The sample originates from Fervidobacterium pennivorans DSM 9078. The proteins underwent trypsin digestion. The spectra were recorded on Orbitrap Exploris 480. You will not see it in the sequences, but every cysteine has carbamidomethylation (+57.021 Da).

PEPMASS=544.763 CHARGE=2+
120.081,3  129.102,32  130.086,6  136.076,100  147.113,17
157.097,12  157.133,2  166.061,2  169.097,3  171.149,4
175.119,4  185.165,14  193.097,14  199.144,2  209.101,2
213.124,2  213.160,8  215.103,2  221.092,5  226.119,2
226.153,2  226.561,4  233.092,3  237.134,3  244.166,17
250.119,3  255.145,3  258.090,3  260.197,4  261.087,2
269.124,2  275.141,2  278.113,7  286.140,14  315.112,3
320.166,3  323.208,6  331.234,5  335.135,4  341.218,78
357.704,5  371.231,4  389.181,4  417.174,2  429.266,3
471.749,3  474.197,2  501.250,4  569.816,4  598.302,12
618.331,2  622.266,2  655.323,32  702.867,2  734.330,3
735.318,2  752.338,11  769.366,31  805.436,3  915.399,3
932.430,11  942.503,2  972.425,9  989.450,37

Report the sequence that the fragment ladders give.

The precursor has m/z 544.763 and charge 2+, which gives a neutral mass of 1087.511 Da.

y series, C-terminal residue first, counted from water plus a proton (19.018):
y1 147.113: +128.095 = K
y2 244.166: +97.053 = P
y3 341.218: +97.052 = P
y4 501.250: +160.032 = C(+57.02)
y5 598.302: +97.052 = P
y6 655.323: +57.021 = G
y7 769.366: +114.043 = N
y8 932.430: +163.064 = Y
y9 989.450: +57.020 = G
Step from the last y ion to MH+: 99.07 = V

The matched peptide is VGYNGPCPPK, calculated mass 1087.512 Da.

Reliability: secure, 99%
Ions assigned:
- Y immonium, 136.08
- y3, 341.22
- y9, 989.45
- a2, 129.10
- y6, 655.32
- y7, 769.37
- y2, 244.17
- y1, 147.11
- internal-GY-CO, 193.10
- b2, 157.10
- y5, 598.30
- y8, 932.43
- y7-NH3, 752.34
- y9-NH3, 972.43
- internal-YN, 278.11
- y1-NH3, 130.09
- y3-H2O, 323.21
- internal-GY, 221.09
- y4, 501.25
- internal-GYN, 335.14
- y8-NH3, 915.40
- internal-PC, 258.09
- internal-GPC, 315.11
- internal-YN-CO, 250.12
- internal-NGP, 269.12
- y2-H2O, 226.15
- b5-NH3, 474.20
- b4-NH3, 417.17